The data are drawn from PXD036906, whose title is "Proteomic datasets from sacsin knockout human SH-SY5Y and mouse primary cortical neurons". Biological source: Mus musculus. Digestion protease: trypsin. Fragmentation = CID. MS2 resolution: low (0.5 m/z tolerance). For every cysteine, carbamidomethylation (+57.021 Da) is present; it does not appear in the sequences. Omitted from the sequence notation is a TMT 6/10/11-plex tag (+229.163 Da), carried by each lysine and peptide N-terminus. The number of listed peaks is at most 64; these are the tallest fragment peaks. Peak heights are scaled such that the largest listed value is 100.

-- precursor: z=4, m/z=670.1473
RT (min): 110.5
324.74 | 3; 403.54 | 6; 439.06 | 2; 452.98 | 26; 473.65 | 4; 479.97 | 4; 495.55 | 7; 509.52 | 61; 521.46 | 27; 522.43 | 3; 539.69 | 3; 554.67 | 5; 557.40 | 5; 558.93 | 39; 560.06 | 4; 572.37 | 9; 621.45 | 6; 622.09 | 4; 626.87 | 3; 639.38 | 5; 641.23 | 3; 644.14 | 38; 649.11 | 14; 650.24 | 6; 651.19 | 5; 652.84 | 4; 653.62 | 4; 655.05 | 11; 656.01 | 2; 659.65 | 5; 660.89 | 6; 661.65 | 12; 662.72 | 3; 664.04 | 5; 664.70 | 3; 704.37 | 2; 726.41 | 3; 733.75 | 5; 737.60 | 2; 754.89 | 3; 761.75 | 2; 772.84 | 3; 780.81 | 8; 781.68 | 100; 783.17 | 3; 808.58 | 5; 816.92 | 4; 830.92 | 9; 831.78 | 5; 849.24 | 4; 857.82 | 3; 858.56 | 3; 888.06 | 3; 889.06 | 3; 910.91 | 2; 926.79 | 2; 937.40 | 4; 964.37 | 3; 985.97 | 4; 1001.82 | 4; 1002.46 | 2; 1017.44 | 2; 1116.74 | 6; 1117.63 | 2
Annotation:
ion	m/z
y5	858.56
y12++	781.68
y12+++	521.46
y13++	830.92
b6++	452.98
b7++	509.52
b8	1116.74
b8++	558.93
b8 iso1	1117.63
Suggested sequence: IHPVEVLVPGAEHIVHLMTK
Match confidence: 85%
Also possible: none
Modified residues: only the fixed ones | Chemical formula: C118[13C]8H207N29[15N]2O30S | Calculated mass: 2676.5555 Da | Share of listed intensity explained: 50% | Protein: Neural cell adhesion molecule L1-like protein (Chl1, P70232) | Taxon: Mus musculus | Measured neutral mass: 2676.560 Da | Order not shown by the fragments: I1-V6, P9-V15, H16-K20